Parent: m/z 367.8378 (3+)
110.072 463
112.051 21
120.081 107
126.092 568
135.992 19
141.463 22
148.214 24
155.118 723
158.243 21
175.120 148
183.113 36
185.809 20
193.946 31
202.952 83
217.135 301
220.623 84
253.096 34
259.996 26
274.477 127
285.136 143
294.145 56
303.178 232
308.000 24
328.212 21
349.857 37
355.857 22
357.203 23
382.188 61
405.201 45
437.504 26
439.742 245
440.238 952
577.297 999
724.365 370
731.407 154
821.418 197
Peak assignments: y4 = 577.30, y3 = 440.24, Imm-H = 110.07, y5 = 724.37, y2 = 303.18, y6 = 821.42, y1 = 175.12, int(FH) = 285.14, y6^3 = 274.48, Imm-F = 120.08, y3^2 = 220.62, int(PFH) = 382.19, b2-98 = 183.11, a2 = 253.10
Best hit: S[Phospho]LPFHHQR
How sure: 99%
Lower-ranked matches: n/a
Mods: phosphorylation on S1 | Explained intensity: 61% | Taxon: Exaiptasia diaphana | Stretches of unproven order: S1-L2

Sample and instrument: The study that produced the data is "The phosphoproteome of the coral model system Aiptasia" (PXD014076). The sample comes from Exaiptasia diaphana. The sample: material: whole anemones; extract: TiO2 phosphopeptide enrichment after high pH fractionation. Digestion enzyme: trypsin. Where isotope peaks gave a fragment's charge, it was converted to its singly charged m/z.